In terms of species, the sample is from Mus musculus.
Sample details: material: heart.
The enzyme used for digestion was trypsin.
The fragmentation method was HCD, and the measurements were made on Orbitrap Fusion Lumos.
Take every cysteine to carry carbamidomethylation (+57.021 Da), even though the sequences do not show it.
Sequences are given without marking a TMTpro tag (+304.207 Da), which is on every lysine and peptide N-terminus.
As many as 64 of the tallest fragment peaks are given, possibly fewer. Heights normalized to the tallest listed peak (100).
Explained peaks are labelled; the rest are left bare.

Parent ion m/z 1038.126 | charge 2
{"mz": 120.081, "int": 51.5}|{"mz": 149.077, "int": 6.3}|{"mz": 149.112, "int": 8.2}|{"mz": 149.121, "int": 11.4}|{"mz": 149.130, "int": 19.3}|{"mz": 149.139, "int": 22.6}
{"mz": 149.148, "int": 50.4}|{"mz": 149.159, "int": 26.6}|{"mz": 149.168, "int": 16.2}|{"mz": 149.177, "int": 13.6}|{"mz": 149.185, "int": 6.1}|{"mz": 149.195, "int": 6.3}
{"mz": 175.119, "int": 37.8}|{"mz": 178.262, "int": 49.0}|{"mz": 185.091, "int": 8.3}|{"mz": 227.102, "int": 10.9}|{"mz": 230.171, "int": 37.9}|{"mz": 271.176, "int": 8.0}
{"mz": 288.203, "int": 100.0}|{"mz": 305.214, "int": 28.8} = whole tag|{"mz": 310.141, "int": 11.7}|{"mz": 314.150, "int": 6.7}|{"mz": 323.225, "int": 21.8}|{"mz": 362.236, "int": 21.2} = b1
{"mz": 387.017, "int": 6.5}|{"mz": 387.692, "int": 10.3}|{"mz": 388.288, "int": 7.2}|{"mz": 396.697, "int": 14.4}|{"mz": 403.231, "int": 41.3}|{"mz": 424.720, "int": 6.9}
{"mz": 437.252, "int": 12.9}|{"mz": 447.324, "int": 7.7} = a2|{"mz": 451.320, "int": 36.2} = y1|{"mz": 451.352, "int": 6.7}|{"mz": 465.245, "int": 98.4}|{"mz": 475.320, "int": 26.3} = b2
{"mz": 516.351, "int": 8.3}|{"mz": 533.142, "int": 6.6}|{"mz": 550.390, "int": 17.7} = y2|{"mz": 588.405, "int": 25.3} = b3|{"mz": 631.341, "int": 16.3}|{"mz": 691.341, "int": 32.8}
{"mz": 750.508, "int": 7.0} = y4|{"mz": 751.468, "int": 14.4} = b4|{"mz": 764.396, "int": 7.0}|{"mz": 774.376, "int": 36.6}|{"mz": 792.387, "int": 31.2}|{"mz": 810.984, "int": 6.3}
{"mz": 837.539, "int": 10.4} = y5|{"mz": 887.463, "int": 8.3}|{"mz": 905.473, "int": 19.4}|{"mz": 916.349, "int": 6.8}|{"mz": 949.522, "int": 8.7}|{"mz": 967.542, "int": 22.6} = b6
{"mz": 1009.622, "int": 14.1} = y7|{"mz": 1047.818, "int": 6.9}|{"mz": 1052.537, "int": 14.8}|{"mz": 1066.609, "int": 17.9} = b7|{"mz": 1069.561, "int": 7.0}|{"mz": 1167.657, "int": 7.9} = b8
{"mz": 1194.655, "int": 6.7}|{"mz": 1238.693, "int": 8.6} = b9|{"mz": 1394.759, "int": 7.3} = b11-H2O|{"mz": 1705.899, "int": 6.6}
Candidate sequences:
* GLLYSEVTASSLVK 0.90
Mods: only the fixed ones
Calculated monoisotopic mass: 2074.2171 Da
Protein: Alpha-adducin (Add1, Q9QYC0)
Observed mass: 2074.237 Da